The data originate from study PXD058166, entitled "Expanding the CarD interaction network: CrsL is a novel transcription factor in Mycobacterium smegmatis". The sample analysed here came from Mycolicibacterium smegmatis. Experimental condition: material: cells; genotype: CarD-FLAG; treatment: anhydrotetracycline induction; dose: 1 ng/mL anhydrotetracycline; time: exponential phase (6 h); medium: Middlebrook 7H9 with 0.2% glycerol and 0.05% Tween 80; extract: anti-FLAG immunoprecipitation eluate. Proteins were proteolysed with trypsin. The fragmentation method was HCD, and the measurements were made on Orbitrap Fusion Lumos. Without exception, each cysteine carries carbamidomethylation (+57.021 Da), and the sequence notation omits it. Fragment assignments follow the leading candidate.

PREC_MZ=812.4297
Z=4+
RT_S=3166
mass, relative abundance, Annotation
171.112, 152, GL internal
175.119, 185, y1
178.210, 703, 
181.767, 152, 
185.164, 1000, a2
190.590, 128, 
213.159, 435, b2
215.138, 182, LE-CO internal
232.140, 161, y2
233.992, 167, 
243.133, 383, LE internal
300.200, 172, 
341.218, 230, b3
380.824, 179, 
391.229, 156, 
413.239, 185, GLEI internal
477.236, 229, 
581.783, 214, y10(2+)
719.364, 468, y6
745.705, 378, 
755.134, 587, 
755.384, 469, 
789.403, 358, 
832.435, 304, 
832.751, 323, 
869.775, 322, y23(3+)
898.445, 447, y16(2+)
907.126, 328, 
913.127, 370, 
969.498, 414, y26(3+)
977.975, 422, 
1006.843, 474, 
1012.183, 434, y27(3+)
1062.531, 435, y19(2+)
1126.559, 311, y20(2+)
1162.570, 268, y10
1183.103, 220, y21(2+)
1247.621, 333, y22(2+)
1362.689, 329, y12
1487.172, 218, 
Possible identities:
  VLQGLEIELQSQLSM[Oxidation]KASLENSLEETKGR, probability 0.90
Mods: oxidation on M15 | Formula: C137H236N38O50S | Precursor error: +2.6 ppm | Backbone bonds with an ion: 13 of 28 | Protein: Keratin, type I cytoskeletal 16 (KRT16, P08779) | Protein positions: 339-367 | Measured neutral mass: 3245.690 Da | Order not fixed by the main ion series: V1-L2, G4-E6, S11-L13, S14-A17, S18-L19, E20-L23, E24-K27